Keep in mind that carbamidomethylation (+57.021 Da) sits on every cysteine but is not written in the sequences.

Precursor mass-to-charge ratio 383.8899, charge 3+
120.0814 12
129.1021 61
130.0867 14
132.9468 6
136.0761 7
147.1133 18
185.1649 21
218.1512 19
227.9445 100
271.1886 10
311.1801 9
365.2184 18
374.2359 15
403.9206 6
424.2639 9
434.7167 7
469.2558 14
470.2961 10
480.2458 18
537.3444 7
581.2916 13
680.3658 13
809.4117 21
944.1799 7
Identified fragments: 147.11: y1 +K, 218.15: y2 +A, 365.22: y3 +F, 480.25: y4 +D, 581.29: y5 +T, 680.37: y6 +V, 809.41: y7 +E, 469.26: y8²⁺ +K, 470.30: b4, 129.10: y1-H2O, 130.09: y1-NH3, 185.16: a2, 120.08: Imm-F
Proposed peptides: {"LVKEVTDFAK": "confident"}
Modifications: none; Share of listed intensity explained: 58%; Measured neutral mass: 1148.648 Da; Stretches of unproven order: L1-V2

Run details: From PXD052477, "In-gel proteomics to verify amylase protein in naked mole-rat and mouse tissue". The study's record names Mus musculus and Heterocephalus glaber. Sample details: extract: in-gel tryptic digest. Digestion enzyme: trypsin. How were the spectra acquired? On Orbitrap Exploris 480, using HCD.